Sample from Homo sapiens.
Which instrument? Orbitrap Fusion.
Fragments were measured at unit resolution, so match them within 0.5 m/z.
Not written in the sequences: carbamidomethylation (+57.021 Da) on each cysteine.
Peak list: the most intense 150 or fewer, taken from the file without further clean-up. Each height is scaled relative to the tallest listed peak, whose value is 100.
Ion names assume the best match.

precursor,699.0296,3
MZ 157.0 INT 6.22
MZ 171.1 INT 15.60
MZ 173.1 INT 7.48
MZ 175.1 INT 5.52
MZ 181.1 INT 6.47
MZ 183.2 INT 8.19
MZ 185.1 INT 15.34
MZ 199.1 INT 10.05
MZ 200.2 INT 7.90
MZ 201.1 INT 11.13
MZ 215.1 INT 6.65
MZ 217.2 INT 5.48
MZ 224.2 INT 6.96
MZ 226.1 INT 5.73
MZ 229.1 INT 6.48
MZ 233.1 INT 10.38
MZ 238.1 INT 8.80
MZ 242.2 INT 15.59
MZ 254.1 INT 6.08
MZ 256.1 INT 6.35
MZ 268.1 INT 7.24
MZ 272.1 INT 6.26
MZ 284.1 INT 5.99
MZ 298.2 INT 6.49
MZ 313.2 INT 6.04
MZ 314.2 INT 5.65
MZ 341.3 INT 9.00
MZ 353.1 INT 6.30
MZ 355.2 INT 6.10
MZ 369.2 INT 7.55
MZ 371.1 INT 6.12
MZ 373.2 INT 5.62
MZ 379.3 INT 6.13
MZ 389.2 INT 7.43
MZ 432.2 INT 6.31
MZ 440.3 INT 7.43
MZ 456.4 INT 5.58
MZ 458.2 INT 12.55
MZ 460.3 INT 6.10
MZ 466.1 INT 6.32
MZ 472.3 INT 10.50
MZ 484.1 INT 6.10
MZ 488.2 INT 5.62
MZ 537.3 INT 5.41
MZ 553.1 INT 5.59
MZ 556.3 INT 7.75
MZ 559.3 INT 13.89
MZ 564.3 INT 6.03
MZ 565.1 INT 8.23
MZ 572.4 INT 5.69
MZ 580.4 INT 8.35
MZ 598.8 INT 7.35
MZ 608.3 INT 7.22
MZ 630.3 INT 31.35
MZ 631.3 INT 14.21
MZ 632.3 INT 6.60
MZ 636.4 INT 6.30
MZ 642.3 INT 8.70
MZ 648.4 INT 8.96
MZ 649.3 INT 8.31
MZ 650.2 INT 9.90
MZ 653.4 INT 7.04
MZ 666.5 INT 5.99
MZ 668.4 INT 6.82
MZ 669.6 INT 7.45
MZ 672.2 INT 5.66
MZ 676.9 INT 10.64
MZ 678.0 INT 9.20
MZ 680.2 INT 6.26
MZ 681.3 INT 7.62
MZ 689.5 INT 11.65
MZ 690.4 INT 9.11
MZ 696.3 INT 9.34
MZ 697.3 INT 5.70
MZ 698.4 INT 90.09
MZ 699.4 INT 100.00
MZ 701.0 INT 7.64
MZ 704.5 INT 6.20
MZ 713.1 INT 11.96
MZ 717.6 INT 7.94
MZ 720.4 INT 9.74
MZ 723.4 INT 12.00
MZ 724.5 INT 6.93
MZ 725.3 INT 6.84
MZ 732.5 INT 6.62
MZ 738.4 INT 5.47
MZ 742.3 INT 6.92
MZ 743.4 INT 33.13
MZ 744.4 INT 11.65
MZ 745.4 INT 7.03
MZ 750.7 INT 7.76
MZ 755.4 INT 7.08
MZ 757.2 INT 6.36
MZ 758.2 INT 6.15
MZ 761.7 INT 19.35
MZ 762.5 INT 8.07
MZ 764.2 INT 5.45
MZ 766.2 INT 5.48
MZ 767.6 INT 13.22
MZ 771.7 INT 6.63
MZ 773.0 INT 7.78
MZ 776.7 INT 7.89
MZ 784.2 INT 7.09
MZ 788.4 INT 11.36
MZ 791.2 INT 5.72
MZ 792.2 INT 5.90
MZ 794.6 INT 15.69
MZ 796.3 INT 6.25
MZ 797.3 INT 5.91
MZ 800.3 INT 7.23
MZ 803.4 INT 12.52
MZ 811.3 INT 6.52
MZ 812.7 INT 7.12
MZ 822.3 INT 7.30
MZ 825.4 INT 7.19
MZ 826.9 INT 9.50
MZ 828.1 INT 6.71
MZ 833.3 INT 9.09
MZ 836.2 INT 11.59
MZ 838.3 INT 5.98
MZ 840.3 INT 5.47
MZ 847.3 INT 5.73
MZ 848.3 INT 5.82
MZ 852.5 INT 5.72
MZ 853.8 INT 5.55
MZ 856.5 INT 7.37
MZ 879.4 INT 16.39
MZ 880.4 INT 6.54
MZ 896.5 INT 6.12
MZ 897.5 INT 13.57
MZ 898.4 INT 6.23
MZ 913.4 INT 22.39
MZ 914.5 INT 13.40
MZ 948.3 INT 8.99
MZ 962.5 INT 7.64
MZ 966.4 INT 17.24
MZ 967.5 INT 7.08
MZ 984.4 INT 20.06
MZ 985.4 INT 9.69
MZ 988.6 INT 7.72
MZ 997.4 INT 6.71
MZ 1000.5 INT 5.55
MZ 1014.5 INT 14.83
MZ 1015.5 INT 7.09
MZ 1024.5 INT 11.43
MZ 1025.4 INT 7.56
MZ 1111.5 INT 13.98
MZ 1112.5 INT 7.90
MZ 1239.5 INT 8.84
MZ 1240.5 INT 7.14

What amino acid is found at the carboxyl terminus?
Lysine, symbol K.

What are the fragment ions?
y2-H2O	224.2
y2	242.2
y3	371.1
y4	458.2
b5	537.3
y11^2+	556.3
y5	559.3
b6	608.3
y6	630.3
y6 M+1	631.3
b14^2+	676.9
b7	723.4
b7 M+1	724.5
y7	743.4
y8	856.5
y9-NH3	896.5
b9	897.5
b9 M+1	898.4
y9	913.4
y9 M+1	914.5
b10	984.4
b10 M+1	985.4
y10	1014.5
y10 M+1	1015.5
y11	1111.5
y11 M+1	1112.5

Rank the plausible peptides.
K[Label:13C(6)15N(2)]VTAEADSSSPTGILATSESK[Label:13C(6)15N(2)] (prob. 0.99)